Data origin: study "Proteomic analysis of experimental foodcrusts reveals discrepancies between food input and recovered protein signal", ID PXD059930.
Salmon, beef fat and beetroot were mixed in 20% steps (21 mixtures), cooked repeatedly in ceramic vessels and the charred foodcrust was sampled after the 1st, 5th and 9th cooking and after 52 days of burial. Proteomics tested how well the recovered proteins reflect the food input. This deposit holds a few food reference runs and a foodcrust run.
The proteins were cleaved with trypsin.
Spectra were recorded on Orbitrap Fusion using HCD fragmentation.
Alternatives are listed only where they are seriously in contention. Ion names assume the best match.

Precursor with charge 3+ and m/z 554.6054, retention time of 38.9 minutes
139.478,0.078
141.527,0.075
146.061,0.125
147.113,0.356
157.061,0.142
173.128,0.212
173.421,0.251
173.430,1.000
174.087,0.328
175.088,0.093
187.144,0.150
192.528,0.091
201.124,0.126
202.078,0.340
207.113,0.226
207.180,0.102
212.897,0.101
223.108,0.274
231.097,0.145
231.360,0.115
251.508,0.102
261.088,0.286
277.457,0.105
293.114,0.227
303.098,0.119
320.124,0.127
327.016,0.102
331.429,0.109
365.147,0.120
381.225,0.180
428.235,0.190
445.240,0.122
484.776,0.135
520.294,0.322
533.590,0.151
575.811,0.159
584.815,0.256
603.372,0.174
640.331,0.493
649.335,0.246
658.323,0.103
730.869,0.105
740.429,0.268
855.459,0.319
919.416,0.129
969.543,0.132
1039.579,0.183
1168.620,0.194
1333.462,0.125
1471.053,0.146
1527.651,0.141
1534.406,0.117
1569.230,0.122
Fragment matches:
- y1, 147.113
- y5, 603.372
- y6, 740.429
- y7, 855.459
- y7^2+, 428.235
- y8^2+, 484.776
- y9, 1039.579
- y9^2+, 520.294
- y10, 1168.620
- y10^2+, 584.815
- y11^2+, 649.335
- y12^2+, 730.869
- b3, 365.147
- y10-18^2+, 575.811
- y11-18^2+, 640.331
- a2, 174.087
ID: NSYEEALDHLETLK
P(correct): 60%
Alternative assignments: NSYEEAIDHLETLK (40%)
Leucine and isoleucine cannot be told apart here.